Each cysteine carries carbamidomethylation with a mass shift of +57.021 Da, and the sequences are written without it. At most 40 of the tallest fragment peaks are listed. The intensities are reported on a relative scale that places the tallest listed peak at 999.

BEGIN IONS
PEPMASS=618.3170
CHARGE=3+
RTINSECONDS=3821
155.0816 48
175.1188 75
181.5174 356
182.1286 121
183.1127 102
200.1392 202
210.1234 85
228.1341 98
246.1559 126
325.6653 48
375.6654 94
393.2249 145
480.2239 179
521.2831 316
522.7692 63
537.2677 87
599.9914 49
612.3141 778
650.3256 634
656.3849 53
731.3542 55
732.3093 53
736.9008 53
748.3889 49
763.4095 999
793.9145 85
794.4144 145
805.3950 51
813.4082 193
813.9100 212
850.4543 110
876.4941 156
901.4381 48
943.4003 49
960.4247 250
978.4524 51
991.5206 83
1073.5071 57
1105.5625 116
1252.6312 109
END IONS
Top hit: QVMNKFNDILEQFAR
Certainty: confident
Mods: none | Precursor mass error: -0.5 ppm | Explained intensity: 75% | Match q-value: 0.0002 | Stretches of unproven order: Q1-V2, M3-K5
Matched peaks: y6 at 763.4095; precursor-H2O+++ at 612.3141; y5 at 650.3256; y4 at 521.2831; b8-NH3 at 960.4247; y13++ M+1 at 813.9100; a2 at 200.1392; y13++ at 813.4082; b8-H2O++ at 480.2239; y7 at 876.4941; y3 at 393.2249; y2 at 246.1559; y9 at 1105.5625; y10 at 1252.6312; b2 at 228.1341; b2-H2O at 210.1234; y8 at 991.5206; y1 at 175.1188; b9-NH3 at 1073.5071; b6-NH3 at 731.3542; y5++ at 325.6653

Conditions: Source organism: Chlamydomonas reinhardtii. Sample conditions: strain: CC-4422 (dhc1b-3, mt+); genotype: dhc1b-3 temperature-sensitive dynein-2 heavy chain mutant; material: cilia; treatment: 34 °C for 10 hours, in situ DSSO cross-linking; medium: Tris-acetate-phosphate (TAP); extract: DSSO cross-linked peptides, size exclusion chromatography fraction; fraction: SEC C4. Peptides were produced with trypsin as the protease. Mass spectrometer used: Orbitrap Eclipse.